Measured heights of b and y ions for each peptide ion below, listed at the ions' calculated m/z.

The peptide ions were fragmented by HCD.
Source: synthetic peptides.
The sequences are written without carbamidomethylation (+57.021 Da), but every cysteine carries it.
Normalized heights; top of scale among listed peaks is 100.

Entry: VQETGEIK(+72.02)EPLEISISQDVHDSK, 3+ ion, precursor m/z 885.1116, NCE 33
147.113;11 (y1)
228.134;100 (b2)
234.145;20 (y2)
349.172;16 (y3)
357.177;32 (b3)
458.212;5 (y8 2+)
458.225;5 (b4)
486.231;48 (y4)
515.246;5 (b5)
558.270;5 (y10 2+)
585.299;24 (y5)
614.812;6 (y11 2+)
644.289;16 (b6)
700.326;18 (y6)
757.373;12 (b7)
828.385;12 (y7)
848.923;9 (y15 2+)
915.417;98 (y8)
948.981;7 (y16 2+)
957.489;8 (b8)
1005.523;6 (y17 2+)
1028.501;36 (y9)
1086.531;22 (b9)
1115.533;90 (y10)
1149.079;5 (y20 2+)
1210.595;4 (b21 2+)
1228.617;42 (y11)
1357.659;31 (y12)
1470.743;7 (y13)
1567.796;95 (y14)
1696.839;19 (y15)

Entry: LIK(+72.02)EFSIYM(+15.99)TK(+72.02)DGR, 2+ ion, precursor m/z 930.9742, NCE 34
175.119;96 (y1)
227.175;13 (b2)
232.140;100 (y2)
347.167;12 (y3)
427.292;56 (b3)
547.283;16 (y4)
556.334;15 (b4)
648.331;24 (y5)
795.367;28 (y6)
958.430;70 (y7)
1071.514;27 (y8)
1158.546;69 (y9)
1305.614;55 (y10)
1434.657;37 (y11)
1634.773;14 (y12)

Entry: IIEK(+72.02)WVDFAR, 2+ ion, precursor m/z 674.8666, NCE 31
175.119;83 (y1)
227.175;49 (b2)
246.156;7 (y2)
304.164;17 (y5 2+)
356.218;6 (b3)
393.224;35 (y3)
421.245;3 (b6 2+)
497.261;23 (y7 2+)
508.251;29 (y4)
607.320;52 (y5)
618.325;11 (y9 2+)
742.413;4 (b5)
793.399;92 (y6)
956.509;3 (b7)
993.515;40 (y7)
1122.558;100 (y8)
1174.614;1 (b9)
1235.642;5 (y9)

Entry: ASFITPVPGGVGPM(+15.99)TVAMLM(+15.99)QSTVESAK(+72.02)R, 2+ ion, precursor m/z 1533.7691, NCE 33
175.119;80 (y1)
306.145;100 (b3)
375.235;29 (y2)
419.229;66 (b4)
446.272;35 (y3)
520.277;94 (b5)
533.304;95 (y4)
662.347;88 (y5)
716.398;26 (b7)
761.415;41 (y6)
862.463;72 (y7)
949.495;63 (y8)
1077.553;77 (y9)
1176.074;38 (y22 2+)
1224.589;42 (y10)
1225.608;31 (y23 2+)
1337.673;47 (y11)
1539.750;33 (y13)

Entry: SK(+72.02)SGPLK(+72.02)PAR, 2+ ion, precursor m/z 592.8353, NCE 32
175.119;11 (y1)
246.156;2 (y2)
288.155;42 (b2)
328.708;1 (y5 2+)
343.209;49 (y3)
375.187;18 (b3)
377.235;7 (y6 2+)
405.745;2 (y7 2+)
432.209;3 (b4)
449.261;1 (y8 2+)
470.261;1 (b8 2+)
529.262;1 (b5)
543.325;13 (y4)
549.319;3 (y9 2+)
642.346;1 (b6)
656.409;2 (y5)
753.462;21 (y6)
810.483;34 (y7)
842.462;2 (b7)
897.515;100 (y8)
1010.552;1 (b9)

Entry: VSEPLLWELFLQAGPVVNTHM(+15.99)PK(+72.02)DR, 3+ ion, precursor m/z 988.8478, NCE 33
175.119;44 (y1)
187.108;9 (b2)
290.146;7 (y2)
436.208;5 (y6 2+)
526.287;9 (b5)
587.315;100 (y4)
691.348;14 (y11 2+)
719.859;34 (y12 2+)
734.350;24 (y5)
755.378;25 (y13 2+)
819.407;10 (y14 2+)
871.409;15 (y6)
875.949;18 (y15 2+)
949.483;21 (y16 2+)
954.493;7 (b8)
972.457;13 (y7)
1006.025;15 (y17 2+)
1070.546;11 (y18 2+)
1086.500;36 (y8)
1163.586;23 (y19 2+)
1185.568;18 (y9)
1220.128;9 (y20 2+)
1381.689;32 (y11)
1438.711;43 (y12)
1509.748;29 (y13)
1637.806;11 (y14)

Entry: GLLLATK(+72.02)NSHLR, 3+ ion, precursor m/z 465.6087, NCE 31
171.113;65 (b2)
175.119;48 (y1)
256.651;1 (y4 2+)
284.197;46 (b3)
288.203;28 (y2)
313.672;1 (y5 2+)
385.245;1 (b7 2+)
397.281;3 (b4)
413.730;27 (y6 2+)
425.262;17 (y3)
464.254;61 (y7 2+)
468.318;1 (b5)
499.773;100 (y8 2+)
512.294;22 (y4)
554.311;1 (b10 2+)
556.315;65 (y9 2+)
612.857;26 (y10 2+)
626.337;56 (y5)
669.399;1 (y11 2+)
826.453;31 (y6)
927.501;31 (y7)
998.538;28 (y8)
1111.622;2 (y9)

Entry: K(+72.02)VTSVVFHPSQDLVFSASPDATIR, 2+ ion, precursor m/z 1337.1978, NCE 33
175.119;10 (y1)
288.203;1 (y2)
300.192;17 (b2)
389.251;3 (y3)
401.239;15 (b3)
460.288;37 (y4)
488.271;9 (b4)
575.315;1 (y5)
587.340;11 (b5)
672.367;12 (y6)
686.408;11 (b6)
759.400;10 (y7)
760.391;2 (y14 2+)
830.437;6 (y8)
833.477;5 (b7)
852.434;2 (y16 2+)
917.469;11 (y9)
920.963;8 (y17 2+)
970.536;22 (b8)
994.497;3 (y18 2+)
1044.031;3 (y19 2+)
1064.537;21 (y10)
1093.566;2 (y20 2+)
1163.605;10 (y11)
1187.605;4 (y22 2+)
1276.690;24 (y12)
1282.679;1 (b11)
1391.717;7 (y13)
1397.706;5 (b12)
1510.790;2 (b13)
1519.775;4 (y14)
1606.807;10 (y15)
1609.858;3 (b14)
1703.860;100 (y16)
1756.927;1 (b15)
1840.919;15 (y17)
1987.987;10 (y18)

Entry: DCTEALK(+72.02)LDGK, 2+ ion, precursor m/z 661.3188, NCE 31
147.113;87 (y1)
204.134;77 (y2)
319.161;67 (y3)
432.245;70 (y4)
632.361;91 (y5)
745.445;53 (y6)
816.483;68 (y7)
945.525;47 (y8)
1046.573;100 (y9)

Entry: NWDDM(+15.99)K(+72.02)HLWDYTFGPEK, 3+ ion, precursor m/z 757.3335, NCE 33
147.113;30 (y1)
276.155;8 (y2)
301.130;23 (b2)
373.208;49 (y3)
416.156;5 (b3)
430.230;100 (y4)
577.298;45 (y5)
678.346;36 (y6)
696.833;19 (y11 2+)
796.891;9 (y12 2+)
841.409;50 (y7)
847.351;5 (b12 2+)
870.409;7 (y13 2+)
927.922;16 (y14 2+)
956.436;50 (y8)
985.435;45 (y15 2+)
1142.515;88 (y9)
1255.599;52 (y10)
1392.658;33 (y11)
1592.774;4 (y12)

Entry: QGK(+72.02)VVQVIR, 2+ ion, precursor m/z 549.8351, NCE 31
175.119;37 (y1)
186.087;12 (b2)
288.203;24 (y2)
307.703;1 (y5 2+)
357.237;1 (y6 2+)
386.203;19 (b3)
387.271;18 (y3)
457.295;9 (y7 2+)
485.272;13 (b4)
485.806;1 (y8 2+)
515.330;62 (y4)
614.398;100 (y5)
712.399;1 (b6)
713.467;67 (y6)
913.583;18 (y7)
970.604;17 (y8)

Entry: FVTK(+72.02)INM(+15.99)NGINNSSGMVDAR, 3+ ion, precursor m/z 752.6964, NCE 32
175.119;28 (y1)
246.156;100 (y2)
247.144;60 (b2)
296.150;1 (y5 2+)
348.192;11 (b3)
361.183;20 (y3)
388.221;8 (b6 2+)
460.251;19 (y4)
461.739;6 (b7 2+)
547.271;16 (b9 2+)
548.308;18 (b4)
591.292;16 (y5)
648.313;64 (y6)
661.392;16 (b5)
735.345;77 (y7)
741.327;9 (y14 2+)
761.372;10 (b13 2+)
775.435;7 (b6)
822.377;35 (y8)
898.919;1 (b16 2+)
922.470;5 (b7)
936.420;26 (y9)
1036.513;6 (b8)
1050.463;52 (y10)
1093.535;10 (b9)
1163.547;7 (y11)
1220.569;1 (y12)
1334.612;2 (y13)